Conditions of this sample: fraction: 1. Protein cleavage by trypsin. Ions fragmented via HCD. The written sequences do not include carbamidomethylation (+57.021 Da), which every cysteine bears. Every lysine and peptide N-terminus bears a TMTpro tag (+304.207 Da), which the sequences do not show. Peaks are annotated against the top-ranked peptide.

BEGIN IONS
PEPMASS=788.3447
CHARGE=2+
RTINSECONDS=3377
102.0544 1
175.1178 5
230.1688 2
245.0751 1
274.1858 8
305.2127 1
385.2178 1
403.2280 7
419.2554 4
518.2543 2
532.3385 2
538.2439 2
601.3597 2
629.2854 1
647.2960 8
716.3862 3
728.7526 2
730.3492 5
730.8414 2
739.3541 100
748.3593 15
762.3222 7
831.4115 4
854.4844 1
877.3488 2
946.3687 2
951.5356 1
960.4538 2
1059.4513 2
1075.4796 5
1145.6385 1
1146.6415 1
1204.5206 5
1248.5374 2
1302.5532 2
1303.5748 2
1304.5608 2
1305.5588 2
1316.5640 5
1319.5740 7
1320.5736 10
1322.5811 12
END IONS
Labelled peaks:
  102.0544 imm. E
  175.1178 y1
  245.0751 DE internal
  274.1858 y2
  305.2127 whole tag
  385.2178 y3-H2O
  403.2280 y3
  419.2554 b1
  518.2543 y4
  532.3385 b2
  601.3597 b3-H3PO4
  629.2854 y5-H2O
  647.2960 y5
  716.3862 b4-H3PO4
  739.3541 prec-H3PO4 2+
  762.3222 y6
  831.4115 b5-H3PO4
  877.3488 y7
  946.3687 y8-H3PO4
  960.4538 b6-H3PO4
  1059.4513 y9-H3PO4
  1075.4796 b7-H3PO4
  1204.5206 b8-H3PO4
Peptide call: NIS(ph)DDEDEVR (secure, 99%)
Modified residues: phosphorylation on S3 | Mass error: -2.4 ppm | Explained intensity: 69% | Cleavages seen: 9 of 9 | Residues the ladder does not order: none